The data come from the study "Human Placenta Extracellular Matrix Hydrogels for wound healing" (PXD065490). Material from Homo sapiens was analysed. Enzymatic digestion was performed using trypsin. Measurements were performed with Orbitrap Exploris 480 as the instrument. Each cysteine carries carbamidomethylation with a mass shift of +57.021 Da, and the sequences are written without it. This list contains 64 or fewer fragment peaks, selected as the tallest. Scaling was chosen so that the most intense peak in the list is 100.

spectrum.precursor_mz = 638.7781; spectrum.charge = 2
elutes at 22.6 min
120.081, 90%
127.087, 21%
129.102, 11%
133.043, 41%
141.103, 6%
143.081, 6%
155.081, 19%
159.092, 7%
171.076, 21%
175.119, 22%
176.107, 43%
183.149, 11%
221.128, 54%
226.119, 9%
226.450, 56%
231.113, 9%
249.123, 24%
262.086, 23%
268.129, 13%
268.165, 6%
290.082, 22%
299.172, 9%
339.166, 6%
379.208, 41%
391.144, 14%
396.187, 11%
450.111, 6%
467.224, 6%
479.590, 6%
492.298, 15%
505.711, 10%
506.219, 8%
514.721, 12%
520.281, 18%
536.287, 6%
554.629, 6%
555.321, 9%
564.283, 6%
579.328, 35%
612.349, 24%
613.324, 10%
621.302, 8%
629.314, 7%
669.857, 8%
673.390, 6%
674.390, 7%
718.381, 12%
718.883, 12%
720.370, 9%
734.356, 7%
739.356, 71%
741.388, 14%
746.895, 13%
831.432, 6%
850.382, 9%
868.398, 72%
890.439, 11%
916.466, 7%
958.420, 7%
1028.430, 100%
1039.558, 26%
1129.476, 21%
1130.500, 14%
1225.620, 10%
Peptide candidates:
- FTCECSIGFR, high, 99%
Monoisotopic mass: 1275.5376 Da; Error: +3.1 ppm; Explained intensity: 56%; From protein: Nidogen-1 (NID1, P14543); Organism: Homo sapiens; Measured neutral mass: 1275.542 Da; Peptide ends: one end was not made by the enzyme; Residues the ladder does not order: G8-F9
Fragment matches:
120.081, 90% "imm(F)"
127.087, 21% "?"
129.102, 11% "?"
133.043, 41% "imm(C(cam))"
141.103, 6% "?"
143.081, 6% "?"
155.081, 19% "?"
159.092, 7% "?"
171.076, 21% "?"
175.119, 22% "y1"
176.107, 43% "?"
183.149, 11% "?"
221.128, 54% "a2"
226.119, 9% "?"
226.450, 56% "?"
231.113, 9% "b2-H2O"
249.123, 24% "b2"
262.086, 23% "internal-TC"
268.129, 13% "?"
268.165, 6% "?"
290.082, 22% "internal-CE"
299.172, 9% "?"
339.166, 6% "?"
379.208, 41% "y3"
391.144, 14% "b3-H2O"
396.187, 11% "?"
450.111, 6% "internal-CEC"
467.224, 6% "?"
479.590, 6% "?"
492.298, 15% "y4"
505.711, 10% "y8-H2O^2"
506.219, 8% "?"
514.721, 12% "y8^2"
520.281, 18% "?"
536.287, 6% "?"
554.629, 6% "?"
555.321, 9% "?"
564.283, 6% "?"
579.328, 35% "y5"
612.349, 24% "?"
613.324, 10% "?"
621.302, 8% "?"
629.314, 7% "?"
669.857, 8% "?"
673.390, 6% "?"
674.390, 7% "?"
718.381, 12% "?"
718.883, 12% "?"
720.370, 9% "?"
734.356, 7% "?"
739.356, 71% "y6"
741.388, 14% "?"
746.895, 13% "?"
831.432, 6% "?"
850.382, 9% "y7-H2O"
868.398, 72% "y7"
890.439, 11% "?"
916.466, 7% "?"
958.420, 7% "?"
1028.430, 100% "y8"
1039.558, 26% "?"
1129.476, 21% "y9"
1130.500, 14% "?"
1225.620, 10% "?"